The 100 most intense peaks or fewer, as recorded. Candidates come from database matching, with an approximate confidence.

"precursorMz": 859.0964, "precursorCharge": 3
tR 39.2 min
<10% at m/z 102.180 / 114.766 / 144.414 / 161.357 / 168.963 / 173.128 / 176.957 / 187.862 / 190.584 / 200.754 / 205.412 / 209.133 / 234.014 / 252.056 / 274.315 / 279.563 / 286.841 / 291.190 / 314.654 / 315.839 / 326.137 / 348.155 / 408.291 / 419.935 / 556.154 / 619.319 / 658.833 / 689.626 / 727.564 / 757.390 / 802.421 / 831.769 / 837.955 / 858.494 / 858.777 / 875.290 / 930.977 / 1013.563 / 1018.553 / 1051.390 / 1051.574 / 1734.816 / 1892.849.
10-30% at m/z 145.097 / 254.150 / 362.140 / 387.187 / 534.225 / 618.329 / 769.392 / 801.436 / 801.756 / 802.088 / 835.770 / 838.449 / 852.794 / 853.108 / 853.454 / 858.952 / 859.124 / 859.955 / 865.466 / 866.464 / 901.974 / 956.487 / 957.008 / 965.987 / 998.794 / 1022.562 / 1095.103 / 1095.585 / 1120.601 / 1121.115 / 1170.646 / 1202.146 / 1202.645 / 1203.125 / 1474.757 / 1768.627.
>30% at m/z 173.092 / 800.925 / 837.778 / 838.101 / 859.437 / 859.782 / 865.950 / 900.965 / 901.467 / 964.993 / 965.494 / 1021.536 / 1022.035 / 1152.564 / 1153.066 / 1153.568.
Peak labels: [(800.925, "y15^2"), (900.965, "y17^2 +AE"), (964.993, "y18^2 +Q"), (1021.536, "y19^2 +L"), (1152.564, "y21^2 +DM[Oxidation]"), (173.092, "b2 +AT"), (387.187, "b4 +VD"), (534.225, "b5 +M[Oxidation]"), (956.487, "y18-NH3^2"), (254.150, "b3-H2O"), (145.097, "a2"), (362.140, "internal VDM[Oxidation]"), (901.467, "y17^2 iso1"), (901.974, "y17^2 iso2"), (965.494, "y18^2 iso1"), (1022.035, "y19^2 iso1"), (1153.066, "y21^2 iso1"), (1153.568, "y21^2 iso2")]
Candidate sequences:
1. ATVDM[Oxidation]LQAEGGRIAQSAELADREK (0.90)
Modifications: oxidation on M5 | Calculated mass: 2574.2708 Da | Mass error: -1.3 ppm | Bonds covered: 7 of 23 | Neutral mass: 2574.267 Da | Stretches of unproven order: A1-T2, A8-E9, G10-K24

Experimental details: In terms of species, the sample is from Homo sapiens. Cleavage enzyme: trypsin. These are HCD spectra.